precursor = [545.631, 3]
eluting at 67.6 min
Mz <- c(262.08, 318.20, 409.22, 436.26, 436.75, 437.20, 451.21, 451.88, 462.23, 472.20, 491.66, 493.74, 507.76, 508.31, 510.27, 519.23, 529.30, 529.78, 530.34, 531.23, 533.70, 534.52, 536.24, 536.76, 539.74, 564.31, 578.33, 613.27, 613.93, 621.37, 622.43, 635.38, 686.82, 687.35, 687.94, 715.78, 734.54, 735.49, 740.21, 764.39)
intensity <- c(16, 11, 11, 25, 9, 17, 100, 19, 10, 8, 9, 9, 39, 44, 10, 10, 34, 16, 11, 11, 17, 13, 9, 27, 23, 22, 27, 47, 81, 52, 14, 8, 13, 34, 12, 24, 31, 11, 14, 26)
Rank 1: [TMTpro]-TGDGEHLLYLGR (firm, 99%)
Bond coverage: 6 of 11
Source protein: Putative transferase (KY5_0157c, A0A291Q0Z8)
Location: 212-223
Protein's organism: Streptomyces formicae
Assignments:
- 508.31: y4+
- 621.37: y5+
- 734.54: y6+
- 436.26: y7++
- 529.30: y9++
- 578.33: b3+
- 635.38: b4+
- 764.39: b5+
- 451.21: b6++
- 507.76: b7++
- 564.31: b8++
- 539.74: p-H2O+++
- 622.43: y5+ iso1
- 735.49: y6+ iso1

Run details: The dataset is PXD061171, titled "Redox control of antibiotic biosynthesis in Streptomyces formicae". Origin (species): Streptomyces formicae. Conditions of this sample: material: whole-cell biomass; medium: SFM agar; time: 5 days growth. The proteins had been digested by trypsin. Measured on Orbitrap Eclipse (CID). Fragment m/z values are accurate only to about 0.5.